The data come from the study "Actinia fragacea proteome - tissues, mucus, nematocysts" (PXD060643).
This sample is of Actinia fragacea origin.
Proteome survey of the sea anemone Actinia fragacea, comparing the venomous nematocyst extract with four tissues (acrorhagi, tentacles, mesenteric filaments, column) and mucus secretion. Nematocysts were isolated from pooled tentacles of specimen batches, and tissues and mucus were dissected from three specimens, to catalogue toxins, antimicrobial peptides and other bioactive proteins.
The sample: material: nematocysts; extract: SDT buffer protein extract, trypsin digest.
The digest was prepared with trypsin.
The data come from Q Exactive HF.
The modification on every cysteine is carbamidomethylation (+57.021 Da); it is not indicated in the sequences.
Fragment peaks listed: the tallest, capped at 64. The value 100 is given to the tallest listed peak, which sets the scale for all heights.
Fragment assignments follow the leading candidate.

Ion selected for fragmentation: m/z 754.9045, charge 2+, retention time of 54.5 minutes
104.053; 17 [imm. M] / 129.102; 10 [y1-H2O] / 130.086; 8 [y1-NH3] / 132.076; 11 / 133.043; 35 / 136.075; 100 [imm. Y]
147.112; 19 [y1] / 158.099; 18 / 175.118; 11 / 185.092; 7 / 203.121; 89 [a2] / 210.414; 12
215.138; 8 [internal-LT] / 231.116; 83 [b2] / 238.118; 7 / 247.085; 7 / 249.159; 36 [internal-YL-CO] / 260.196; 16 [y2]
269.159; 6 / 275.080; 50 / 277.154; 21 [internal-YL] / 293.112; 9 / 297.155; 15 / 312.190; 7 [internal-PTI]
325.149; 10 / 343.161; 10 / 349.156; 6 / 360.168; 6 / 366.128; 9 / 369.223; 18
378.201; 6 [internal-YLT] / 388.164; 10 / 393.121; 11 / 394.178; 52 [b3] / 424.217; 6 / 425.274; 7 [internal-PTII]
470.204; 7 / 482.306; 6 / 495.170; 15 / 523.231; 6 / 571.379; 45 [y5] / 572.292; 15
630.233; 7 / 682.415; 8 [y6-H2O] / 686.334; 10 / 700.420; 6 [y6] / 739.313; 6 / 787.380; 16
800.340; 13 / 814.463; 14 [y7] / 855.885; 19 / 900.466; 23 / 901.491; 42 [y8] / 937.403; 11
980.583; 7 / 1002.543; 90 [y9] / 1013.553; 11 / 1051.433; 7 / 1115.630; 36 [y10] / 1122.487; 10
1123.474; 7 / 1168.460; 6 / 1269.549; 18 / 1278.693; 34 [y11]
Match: MVYLTSNEPTIIK
Est. probability: 99%
Theoretical neutral mass: 1507.7956 Da; Matched intensity: 60%; Source protein: Ras GTPase-activating-like protein IQGAP1 isoform X1 (LOC116297454, A0A6P8IA18); Observed mass: 1507.794 Da; Order not fixed by the main ion series: M1-V2, P9-I11